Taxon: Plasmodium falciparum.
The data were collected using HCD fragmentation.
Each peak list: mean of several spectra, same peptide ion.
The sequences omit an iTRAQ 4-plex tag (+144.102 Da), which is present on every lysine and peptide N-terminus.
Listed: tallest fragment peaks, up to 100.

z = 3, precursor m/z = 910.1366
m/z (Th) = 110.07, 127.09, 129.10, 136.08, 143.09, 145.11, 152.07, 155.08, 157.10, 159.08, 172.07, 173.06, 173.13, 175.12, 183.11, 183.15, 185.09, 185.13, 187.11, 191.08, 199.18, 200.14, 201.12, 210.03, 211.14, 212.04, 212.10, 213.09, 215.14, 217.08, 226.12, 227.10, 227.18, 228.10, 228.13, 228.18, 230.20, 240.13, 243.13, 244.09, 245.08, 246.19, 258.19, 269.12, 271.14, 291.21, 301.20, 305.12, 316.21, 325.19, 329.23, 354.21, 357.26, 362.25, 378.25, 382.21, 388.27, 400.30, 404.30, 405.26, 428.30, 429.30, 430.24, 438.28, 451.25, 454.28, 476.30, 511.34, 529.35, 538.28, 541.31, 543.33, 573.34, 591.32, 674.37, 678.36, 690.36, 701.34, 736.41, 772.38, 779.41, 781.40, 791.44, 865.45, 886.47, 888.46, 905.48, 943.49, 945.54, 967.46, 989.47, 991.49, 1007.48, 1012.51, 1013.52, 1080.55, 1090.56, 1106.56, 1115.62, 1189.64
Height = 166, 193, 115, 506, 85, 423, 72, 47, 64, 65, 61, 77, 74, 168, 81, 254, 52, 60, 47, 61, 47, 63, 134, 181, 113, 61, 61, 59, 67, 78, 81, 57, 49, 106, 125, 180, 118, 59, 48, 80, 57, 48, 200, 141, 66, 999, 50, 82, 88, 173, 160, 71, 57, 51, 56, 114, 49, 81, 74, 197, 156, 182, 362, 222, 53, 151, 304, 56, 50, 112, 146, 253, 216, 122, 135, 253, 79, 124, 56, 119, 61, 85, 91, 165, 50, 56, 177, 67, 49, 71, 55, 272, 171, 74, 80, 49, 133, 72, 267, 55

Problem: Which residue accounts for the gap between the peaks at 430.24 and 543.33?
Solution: The residue matching the gap of 113.09 is leucine or isoleucine (L/I), residue mass 113.08.

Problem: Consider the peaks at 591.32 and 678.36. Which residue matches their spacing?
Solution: A residue mass of 87.03, that of serine (S), matches the observed gap of 87.04.

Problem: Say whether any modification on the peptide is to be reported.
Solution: Yes. To report: oxidation on M5.

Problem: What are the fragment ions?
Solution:
y(1) 291.21
y(2) 405.26
y(3) 476.30
y(4) 591.32
y(5) 678.36
y(6) 791.44
y(7) 905.48
y(9) 1115.62
b(1) 258.19
b(3) 430.24
b(4) 543.33
b(5) 690.36
b(8) 1007.48
b(9) 1106.56
y(7)-NH3 888.46
b(8)-CH4SO 943.49
b(8)-H2O 989.47
a(1) 230.20
internal PIN 325.19
imm. Y 136.08
tag ion 145.11

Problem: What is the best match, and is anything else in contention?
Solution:
1. IGDIM(ox)TTDVVTGSYPINLSDANK	very strong

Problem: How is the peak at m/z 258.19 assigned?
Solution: m/z 258.19 = b(1); the first residue (I), charge 1+.

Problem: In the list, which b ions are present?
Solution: b1, b3, b4, b5, b8 and b9.

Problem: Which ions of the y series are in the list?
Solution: y1, y2, y3, y4, y5, y6, y7 and y9.